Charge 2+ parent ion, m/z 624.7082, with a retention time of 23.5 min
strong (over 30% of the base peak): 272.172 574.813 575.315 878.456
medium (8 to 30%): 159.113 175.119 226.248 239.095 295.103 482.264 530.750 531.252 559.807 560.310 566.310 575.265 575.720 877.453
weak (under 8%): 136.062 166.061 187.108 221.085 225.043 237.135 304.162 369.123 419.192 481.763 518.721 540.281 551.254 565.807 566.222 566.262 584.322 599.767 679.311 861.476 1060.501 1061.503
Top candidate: GDS[Phospho]DDIM[Oxidation]DER (probable, 90%)
Elemental formula: C43H70N13O26PS; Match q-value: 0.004; Precursor neutral mass: 1247.402 Da; Residues the ladder does not order: G1-D5
Annotation:
- y1, 175.12
- y2, 304.16
- y3, 419.19
- y4, 566.22
- y5, 679.31
- parent-H3PO4 2+, 575.72

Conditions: Material from Arabidopsis thaliana was analysed. Protein digestion was performed with trypsin. MS2 spectra: HCD, acquired on Q Exactive.